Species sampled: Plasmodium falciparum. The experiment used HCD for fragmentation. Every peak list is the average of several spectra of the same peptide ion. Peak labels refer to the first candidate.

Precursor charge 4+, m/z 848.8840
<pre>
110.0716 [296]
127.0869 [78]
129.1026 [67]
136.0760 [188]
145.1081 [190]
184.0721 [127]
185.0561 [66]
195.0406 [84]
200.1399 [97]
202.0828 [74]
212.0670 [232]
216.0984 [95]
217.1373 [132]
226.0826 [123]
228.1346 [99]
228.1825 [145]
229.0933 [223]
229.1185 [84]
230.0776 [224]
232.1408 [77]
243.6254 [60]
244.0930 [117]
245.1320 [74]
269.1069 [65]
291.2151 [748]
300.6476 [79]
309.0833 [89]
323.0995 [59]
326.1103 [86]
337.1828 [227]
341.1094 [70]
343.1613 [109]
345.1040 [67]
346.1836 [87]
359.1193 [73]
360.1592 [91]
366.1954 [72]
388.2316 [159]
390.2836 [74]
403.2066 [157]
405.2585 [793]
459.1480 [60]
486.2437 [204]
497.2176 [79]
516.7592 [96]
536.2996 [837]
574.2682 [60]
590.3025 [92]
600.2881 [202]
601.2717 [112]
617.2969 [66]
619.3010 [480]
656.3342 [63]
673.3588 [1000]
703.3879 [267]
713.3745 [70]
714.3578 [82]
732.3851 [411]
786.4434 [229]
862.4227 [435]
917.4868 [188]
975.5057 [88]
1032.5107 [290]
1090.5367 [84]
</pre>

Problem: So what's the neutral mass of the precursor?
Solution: From (m/z − 1.00728) × 4 we get 3391.507 Da.

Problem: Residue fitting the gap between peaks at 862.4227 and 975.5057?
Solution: The observed gap, 113.0830, agrees with the residue mass of leucine or isoleucine (L/I), 113.0841.

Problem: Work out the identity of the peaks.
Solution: y1 +K[iTRAQ4plex] at 291.22, y2 +N at 405.26, y3 +M at 536.30, y4 +H at 673.36, y4^2 at 337.18, y5 +I at 786.44, y6 +M at 917.49, y7 +D at 1032.51, y7^2 at 516.76, b1 +[iTRAQ4plex]-S at 232.14, b2 +N at 346.18, b3 +G at 403.21, b7 at 862.42, b8 +L at 975.51, b9 +D at 1090.54, y2-NH3 at 388.23, y4-NH3 at 656.33, b4-H2O at 486.24, b5-H2O at 600.29, b5-NH3 at 601.27, b6-H2O at 713.37, b6-NH3 at 714.36, int. NI-CO at 200.14, int. DN-CO at 202.08, int. TN at 216.10, int. IM-CO at 217.14, int. NE-H2O at 226.08, int. NI at 228.13, int. NN at 229.09, int. LD at 229.12, int. DN at 230.08, int. NE at 244.09, int. IM at 245.13, int. HM at 269.11, int. DNE-H2O at 341.11, int. LDN at 343.16, int. NDD at 345.10, int. DNE at 359.12, int. MLD at 360.16, int. NNDD at 459.15, int. DMIH at 497.22, imm(H) at 110.07, intact tag at 145.11

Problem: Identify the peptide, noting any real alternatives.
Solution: [iTRAQ4plex]-SNGTNIMLDNENNNNNDDNIDMIHMNK[iTRAQ4plex] 99%

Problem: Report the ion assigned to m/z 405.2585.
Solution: At m/z 405.2585 the ion is y2, which denotes the last 2 residues (NK), charge 1+.

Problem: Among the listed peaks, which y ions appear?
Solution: y1, y2, y3, y4, y5, y6 and y7.

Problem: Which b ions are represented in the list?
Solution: b1, b2, b3, b7, b8 and b9.